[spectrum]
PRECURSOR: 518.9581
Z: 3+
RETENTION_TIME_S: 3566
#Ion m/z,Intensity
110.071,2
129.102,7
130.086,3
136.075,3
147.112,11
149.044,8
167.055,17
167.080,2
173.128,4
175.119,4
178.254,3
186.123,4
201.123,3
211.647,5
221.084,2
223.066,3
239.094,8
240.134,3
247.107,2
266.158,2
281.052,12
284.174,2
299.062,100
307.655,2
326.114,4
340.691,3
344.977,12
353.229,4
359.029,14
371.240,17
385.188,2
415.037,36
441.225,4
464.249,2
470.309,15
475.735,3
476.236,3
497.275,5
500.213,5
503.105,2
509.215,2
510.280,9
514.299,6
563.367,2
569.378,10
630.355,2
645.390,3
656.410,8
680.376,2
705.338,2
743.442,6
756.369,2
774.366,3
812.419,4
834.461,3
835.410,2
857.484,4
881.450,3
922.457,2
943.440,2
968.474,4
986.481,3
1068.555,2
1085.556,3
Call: KGTINPSNSSVVPVR (confidence 0.99)
Calculated mass: 1553.8526 Da | Share of listed intensity explained: 26% | Observed mass: 1553.852 Da | Stretches of unproven order: K1-G2, T3-N5, P6-S7, P13-V14
Peak identities:
mz,ion
175.12,y1+
371.24,y3+
470.31,y4+
569.38,y5+
656.41,y6+
743.44,y7+
857.48,y8+
186.12,b2+
514.30,b5+
812.42,b8+
986.48,b10+
1085.56,b11+
353.23,y3-H2O+
464.25,y9-NH3++
497.28,b5-NH3+
680.38,b7-H2O+
340.69,b7-H2O++
881.45,b9-H2O+
441.23,b9-H2O++
968.47,b10-H2O+

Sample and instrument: Sample conditions: organism: Saccharomyces cerevisiae. The enzyme used for digestion was trypsin. Peptide fragmentation: HCD.